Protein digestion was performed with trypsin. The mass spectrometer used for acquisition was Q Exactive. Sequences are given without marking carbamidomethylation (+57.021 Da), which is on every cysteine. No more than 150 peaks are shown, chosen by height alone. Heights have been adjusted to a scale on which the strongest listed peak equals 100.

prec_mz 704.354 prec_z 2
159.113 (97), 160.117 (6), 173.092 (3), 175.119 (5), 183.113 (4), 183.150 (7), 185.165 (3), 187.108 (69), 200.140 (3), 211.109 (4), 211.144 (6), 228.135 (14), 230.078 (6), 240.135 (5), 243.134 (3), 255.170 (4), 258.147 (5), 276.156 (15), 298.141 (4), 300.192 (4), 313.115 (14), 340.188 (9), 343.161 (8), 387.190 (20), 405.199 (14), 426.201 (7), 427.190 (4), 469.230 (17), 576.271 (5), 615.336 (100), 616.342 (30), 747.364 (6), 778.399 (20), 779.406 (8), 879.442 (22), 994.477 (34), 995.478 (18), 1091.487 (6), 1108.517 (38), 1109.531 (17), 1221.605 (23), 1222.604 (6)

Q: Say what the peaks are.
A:
m/z 159.113: a2
m/z 160.117: a2 isotope
m/z 183.150: int(PI-CO)
m/z 187.108: b2
m/z 200.140: int(LN-CO)
m/z 211.144: int(PI)
m/z 228.135: int(LN)
m/z 230.078: int(ND)
m/z 243.134: int(IE)
m/z 258.147: y2-H2O
m/z 276.156: y2
m/z 300.192: b3
m/z 340.188: int(PIE)
m/z 343.161: int(LND)
m/z 387.190: y3-H2O
m/z 405.199: y3
m/z 469.230: int(PIEE)
m/z 615.336: y5
m/z 616.342: y5 isotope
m/z 778.399: y6
m/z 779.406: y6 isotope
m/z 879.442: y7
m/z 994.477: y8
m/z 995.478: y8 isotope
m/z 1091.487: y9-NH3
m/z 1108.517: y9
m/z 1221.605: y10
m/z 1222.604: y10 isotope

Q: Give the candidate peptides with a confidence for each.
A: SVLNDTYPIEEK
P(correct): 99%

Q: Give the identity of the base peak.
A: Peak at m/z 615.336, assigned y5: the last 5 residues (PIEEK), charge 1+.

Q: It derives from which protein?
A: VTC domain-containing protein (THAPSDRAFT_43150, B8CGM0, Thalassiosira pseudonana), residues 178 to 189.